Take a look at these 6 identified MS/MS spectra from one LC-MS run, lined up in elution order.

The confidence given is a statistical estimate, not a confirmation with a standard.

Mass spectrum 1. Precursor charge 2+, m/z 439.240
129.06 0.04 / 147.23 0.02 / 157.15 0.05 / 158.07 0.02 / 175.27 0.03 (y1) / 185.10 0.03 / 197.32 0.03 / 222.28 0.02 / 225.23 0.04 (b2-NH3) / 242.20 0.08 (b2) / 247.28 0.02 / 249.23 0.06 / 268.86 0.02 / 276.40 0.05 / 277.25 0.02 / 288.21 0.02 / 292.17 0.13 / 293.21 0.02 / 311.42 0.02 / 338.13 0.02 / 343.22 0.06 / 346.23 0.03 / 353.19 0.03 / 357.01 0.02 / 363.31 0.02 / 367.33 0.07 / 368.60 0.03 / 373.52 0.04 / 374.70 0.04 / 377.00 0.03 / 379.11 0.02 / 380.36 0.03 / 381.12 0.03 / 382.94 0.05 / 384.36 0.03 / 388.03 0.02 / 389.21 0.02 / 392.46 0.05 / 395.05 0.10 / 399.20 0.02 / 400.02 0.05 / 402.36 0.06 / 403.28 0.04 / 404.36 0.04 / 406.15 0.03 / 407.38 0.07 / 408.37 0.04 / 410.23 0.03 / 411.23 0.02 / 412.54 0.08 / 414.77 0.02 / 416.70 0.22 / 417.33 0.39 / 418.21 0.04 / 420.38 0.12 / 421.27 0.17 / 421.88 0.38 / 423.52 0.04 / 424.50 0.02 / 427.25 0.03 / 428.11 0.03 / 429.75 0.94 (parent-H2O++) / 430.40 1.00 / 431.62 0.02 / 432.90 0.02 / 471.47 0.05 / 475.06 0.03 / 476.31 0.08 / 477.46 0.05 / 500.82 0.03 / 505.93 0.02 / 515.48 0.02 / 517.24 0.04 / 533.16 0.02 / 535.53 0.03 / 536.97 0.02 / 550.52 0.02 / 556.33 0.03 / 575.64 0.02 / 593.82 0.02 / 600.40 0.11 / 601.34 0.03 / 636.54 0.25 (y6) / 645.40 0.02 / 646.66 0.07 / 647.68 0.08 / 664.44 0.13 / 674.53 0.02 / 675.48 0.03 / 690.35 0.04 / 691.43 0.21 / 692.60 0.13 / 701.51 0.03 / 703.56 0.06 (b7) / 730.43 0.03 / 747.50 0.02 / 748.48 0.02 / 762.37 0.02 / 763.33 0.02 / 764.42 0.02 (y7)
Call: LQTSSVSR [very likely]
PTMs: none; Measured neutral mass: 876.465 Da; Residues whose order the peaks leave open: T3-S7

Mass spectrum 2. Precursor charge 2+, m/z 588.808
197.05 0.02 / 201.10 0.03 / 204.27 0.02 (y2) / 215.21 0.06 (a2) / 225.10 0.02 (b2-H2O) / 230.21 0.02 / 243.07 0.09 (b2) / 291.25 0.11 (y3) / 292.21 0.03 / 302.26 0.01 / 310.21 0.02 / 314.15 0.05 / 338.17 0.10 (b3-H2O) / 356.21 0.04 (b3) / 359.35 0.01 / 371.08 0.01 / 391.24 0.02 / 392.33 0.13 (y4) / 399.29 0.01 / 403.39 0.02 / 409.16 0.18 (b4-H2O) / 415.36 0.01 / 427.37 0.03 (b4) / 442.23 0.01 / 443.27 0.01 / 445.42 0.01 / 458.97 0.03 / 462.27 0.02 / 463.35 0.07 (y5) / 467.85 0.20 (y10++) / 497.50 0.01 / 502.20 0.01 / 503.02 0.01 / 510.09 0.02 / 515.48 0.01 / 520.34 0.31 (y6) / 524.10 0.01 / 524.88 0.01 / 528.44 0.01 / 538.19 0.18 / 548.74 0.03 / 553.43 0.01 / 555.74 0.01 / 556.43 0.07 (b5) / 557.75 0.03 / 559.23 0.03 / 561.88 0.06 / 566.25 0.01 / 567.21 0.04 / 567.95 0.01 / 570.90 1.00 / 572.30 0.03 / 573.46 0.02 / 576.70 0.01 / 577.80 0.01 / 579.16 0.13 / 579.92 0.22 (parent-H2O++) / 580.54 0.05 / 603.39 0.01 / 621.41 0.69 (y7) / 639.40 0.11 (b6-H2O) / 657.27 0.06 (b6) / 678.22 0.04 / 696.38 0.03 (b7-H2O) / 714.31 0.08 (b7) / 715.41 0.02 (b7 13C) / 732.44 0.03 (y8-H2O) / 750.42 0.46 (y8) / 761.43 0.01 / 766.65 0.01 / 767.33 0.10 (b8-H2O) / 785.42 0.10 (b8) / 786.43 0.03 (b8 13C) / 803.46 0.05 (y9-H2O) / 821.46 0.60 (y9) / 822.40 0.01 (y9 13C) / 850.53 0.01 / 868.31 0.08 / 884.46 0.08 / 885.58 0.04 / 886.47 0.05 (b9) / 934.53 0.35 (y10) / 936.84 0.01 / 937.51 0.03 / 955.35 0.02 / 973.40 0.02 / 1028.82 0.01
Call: EIIAETGATSGK [near certain]
PTMs: none; Measured neutral mass: 1175.601 Da; Residues whose order the peaks leave open: E1-I2, G11-K12

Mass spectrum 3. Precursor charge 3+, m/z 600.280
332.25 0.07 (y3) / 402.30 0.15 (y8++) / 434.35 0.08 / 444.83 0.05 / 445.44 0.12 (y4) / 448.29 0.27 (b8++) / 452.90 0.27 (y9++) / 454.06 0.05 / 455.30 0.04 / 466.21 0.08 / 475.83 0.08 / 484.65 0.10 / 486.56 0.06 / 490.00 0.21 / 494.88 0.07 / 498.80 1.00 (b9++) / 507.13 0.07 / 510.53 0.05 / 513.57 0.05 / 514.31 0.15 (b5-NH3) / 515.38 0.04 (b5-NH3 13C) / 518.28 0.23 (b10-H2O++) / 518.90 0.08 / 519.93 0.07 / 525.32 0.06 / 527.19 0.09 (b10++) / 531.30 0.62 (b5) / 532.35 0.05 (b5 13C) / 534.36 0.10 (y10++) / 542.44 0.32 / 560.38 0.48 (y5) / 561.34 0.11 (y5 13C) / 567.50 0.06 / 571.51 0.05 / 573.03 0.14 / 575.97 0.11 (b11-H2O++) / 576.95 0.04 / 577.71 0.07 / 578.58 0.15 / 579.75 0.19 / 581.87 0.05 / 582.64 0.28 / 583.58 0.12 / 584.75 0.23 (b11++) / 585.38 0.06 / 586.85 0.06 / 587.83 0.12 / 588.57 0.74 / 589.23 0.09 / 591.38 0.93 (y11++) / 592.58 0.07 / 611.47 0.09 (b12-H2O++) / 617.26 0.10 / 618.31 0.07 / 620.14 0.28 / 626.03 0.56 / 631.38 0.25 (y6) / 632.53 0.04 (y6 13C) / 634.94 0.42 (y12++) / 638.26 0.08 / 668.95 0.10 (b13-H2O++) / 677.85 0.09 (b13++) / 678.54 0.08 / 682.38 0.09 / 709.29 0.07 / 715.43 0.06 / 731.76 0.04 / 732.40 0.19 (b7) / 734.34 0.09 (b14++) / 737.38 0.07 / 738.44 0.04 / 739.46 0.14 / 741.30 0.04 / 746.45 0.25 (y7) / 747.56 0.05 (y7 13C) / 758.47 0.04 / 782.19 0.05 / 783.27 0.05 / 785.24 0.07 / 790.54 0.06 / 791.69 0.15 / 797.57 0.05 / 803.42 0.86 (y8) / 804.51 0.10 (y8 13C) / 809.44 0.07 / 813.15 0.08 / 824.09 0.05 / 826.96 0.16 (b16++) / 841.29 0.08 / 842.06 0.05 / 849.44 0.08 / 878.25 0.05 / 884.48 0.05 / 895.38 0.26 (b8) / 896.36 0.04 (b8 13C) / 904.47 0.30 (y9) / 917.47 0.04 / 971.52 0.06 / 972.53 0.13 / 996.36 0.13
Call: VGM[Oxidation]NISNYTGDADLNAK [near certain]
PTMs: oxidation on M3; Measured neutral mass: 1797.818 Da; Residues whose order the peaks leave open: V1-I5, N15-A16

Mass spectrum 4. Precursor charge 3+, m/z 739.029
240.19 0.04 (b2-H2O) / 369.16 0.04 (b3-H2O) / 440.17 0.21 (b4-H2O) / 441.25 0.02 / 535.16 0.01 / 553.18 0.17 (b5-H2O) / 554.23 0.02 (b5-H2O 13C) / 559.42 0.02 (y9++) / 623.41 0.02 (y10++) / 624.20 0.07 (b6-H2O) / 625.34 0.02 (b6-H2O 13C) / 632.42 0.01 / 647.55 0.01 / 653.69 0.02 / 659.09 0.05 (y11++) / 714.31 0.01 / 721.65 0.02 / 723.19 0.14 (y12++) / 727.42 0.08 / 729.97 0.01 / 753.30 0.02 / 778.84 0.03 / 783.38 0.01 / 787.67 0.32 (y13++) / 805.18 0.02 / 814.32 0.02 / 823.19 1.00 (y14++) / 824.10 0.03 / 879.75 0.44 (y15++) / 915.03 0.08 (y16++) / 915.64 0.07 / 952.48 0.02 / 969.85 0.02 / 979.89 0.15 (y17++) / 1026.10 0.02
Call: EQEALAEQAQEDKLENEIK [near certain]
PTMs: none; Measured neutral mass: 2214.065 Da; Residues whose order the peaks leave open: E1-Q2, E11-K19

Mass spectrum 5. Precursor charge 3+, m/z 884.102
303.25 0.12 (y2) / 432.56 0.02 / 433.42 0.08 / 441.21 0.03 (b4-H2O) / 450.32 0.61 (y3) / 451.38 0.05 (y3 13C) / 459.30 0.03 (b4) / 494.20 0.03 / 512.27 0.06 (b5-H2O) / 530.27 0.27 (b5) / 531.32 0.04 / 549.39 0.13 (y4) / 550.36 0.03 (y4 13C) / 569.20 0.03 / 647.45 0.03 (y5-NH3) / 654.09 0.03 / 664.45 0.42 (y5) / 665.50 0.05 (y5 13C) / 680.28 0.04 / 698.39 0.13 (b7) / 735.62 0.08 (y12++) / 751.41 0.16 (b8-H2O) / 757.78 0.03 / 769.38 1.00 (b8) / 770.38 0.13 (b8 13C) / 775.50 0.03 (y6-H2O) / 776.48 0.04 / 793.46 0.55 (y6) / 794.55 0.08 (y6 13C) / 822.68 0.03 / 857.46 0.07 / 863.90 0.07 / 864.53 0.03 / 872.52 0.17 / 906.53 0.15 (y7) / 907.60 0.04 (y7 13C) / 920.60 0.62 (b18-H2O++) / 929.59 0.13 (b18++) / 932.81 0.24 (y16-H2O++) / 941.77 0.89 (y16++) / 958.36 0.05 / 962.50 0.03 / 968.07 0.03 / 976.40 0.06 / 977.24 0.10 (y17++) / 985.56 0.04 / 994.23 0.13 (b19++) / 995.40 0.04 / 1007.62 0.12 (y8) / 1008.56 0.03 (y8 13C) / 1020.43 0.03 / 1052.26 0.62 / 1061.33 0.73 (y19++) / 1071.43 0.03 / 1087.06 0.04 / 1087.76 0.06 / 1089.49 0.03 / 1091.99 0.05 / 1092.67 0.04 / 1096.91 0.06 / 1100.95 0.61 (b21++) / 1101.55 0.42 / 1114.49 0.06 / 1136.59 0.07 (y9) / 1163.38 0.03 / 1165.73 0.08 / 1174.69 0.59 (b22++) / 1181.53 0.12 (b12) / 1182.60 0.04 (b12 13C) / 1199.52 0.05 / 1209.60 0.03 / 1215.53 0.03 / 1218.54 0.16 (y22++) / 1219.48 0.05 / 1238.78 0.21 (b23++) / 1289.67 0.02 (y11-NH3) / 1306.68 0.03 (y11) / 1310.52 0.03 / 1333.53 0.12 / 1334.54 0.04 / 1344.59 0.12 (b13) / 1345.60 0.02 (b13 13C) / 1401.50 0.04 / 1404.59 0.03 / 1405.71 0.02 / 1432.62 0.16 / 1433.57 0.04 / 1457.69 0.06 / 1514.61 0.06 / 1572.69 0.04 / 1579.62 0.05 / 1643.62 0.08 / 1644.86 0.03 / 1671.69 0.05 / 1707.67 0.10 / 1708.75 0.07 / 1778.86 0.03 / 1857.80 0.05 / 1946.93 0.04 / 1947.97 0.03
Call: LTDEAPAAPESVYGLETIEDVFQR [near certain]
PTMs: none; Measured neutral mass: 2649.284 Da; Residues whose order the peaks leave open: L1-T2, D3-E4, P6-A7, P9-V12, G14-L15

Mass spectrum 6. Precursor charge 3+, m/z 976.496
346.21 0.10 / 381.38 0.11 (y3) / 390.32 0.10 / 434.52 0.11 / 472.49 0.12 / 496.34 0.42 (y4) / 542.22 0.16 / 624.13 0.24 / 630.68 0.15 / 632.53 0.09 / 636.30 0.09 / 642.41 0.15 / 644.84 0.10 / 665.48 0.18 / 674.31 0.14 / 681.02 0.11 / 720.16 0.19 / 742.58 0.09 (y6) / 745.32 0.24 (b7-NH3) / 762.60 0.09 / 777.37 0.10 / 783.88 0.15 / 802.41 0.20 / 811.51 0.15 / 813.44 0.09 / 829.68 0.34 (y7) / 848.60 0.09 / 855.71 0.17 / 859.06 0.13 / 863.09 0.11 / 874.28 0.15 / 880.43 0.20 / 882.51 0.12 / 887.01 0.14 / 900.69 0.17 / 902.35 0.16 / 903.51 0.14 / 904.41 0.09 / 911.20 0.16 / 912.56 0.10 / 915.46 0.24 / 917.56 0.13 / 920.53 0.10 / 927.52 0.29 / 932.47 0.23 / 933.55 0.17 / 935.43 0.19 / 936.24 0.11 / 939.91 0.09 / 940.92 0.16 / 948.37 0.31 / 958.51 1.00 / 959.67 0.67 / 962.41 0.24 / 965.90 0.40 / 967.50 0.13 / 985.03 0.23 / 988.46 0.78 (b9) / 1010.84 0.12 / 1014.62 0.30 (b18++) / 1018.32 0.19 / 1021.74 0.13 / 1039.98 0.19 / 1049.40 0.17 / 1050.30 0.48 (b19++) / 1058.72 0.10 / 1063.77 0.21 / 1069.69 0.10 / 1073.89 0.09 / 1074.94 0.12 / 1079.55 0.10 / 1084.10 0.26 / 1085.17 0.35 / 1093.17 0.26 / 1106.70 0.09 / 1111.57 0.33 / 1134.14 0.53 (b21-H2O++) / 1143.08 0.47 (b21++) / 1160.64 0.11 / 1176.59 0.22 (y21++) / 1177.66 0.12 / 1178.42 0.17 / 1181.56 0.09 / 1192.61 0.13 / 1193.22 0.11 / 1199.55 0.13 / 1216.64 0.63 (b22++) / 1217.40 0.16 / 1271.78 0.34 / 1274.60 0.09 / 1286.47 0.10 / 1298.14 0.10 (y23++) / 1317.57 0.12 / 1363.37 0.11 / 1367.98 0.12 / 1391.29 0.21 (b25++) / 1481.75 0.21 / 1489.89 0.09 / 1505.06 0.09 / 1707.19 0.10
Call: GYIDQGQLIPDELMIDILASVFDSFK [very likely]
PTMs: none; Measured neutral mass: 2926.466 Da; Residues whose order the peaks leave open: G1-I3, D4-Q5, G6-I9, P10-L18, S24-F25

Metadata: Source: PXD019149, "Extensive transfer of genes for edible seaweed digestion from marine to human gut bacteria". Taxon: Bacteroides thetaiotaomicron. Bacteroides thetaiotaomicron strain 3731 was grown on seaweed-derived carrageenan or galactose as the sole carbon source, in triplicate. Soluble, secreted and membrane proteomes were enriched and analysed by LC-MS/MS to find proteins used in seaweed polysaccharide degradation. Recorded for this sample: strain: 3731. Proteolysis: trypsin. Data were collected with CID fragmentation on LTQ Orbitrap Classic. Fragment m/z values are accurate only to about 0.5.